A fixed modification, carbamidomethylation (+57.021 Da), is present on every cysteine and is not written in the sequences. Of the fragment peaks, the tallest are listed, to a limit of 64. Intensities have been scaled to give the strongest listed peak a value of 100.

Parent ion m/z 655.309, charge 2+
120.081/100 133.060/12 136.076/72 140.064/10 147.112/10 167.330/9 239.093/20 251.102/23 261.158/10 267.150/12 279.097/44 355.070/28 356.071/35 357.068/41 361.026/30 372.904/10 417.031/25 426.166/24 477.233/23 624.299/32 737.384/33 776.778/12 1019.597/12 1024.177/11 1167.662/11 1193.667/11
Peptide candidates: {"YDFFIFSNEK": "almost certain, 99%"}
Modified residues: none; Elemental formula: C64H84N12O18; Matched intensity: 56%; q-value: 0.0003; From protein: Uncharacterized protein (Fjoh_3728, A5FDH7); Taxon: Flavobacterium johnsoniae; Order taken from the database: Y1-D2, S7-E9
Peaks accounted for: 120.081 -> Imm-F, 136.076 -> Imm-Y, 147.112 -> y1, 251.102 -> a2, 261.158 -> internal-FI, 279.097 -> b2, 426.166 -> b3, 477.233 -> y4, 624.299 -> y5, 737.384 -> y6

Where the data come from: The biological material was derived from Flavobacterium johnsoniae. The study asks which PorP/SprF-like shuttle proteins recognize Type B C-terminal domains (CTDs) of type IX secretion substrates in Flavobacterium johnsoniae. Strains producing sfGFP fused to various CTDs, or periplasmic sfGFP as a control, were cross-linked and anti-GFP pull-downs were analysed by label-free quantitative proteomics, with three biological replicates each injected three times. Cells cross-linked with DSSO, lysed in DDM, anti-GFP agarose pull-down, short SDS-PAGE stacking, in-gel trypsin digest; nanoLC C18 50 cm, Q Exactive Plus, data-dependent top-10 HCD, label-free quantification. Sample details: strain: CJ1827 (streptomycin-resistant derivative of ATCC 17061); material: cell lysate; medium: Casitone Yeast Extract (CYE); extract: anti-GFP co-immunoprecipitation after DSSO cross-linking. The digestion used trypsin. Instrument of acquisition: Q Exactive Plus. Processing: isotope clusters collapsed and converted to charge 1; other peaks left as measured.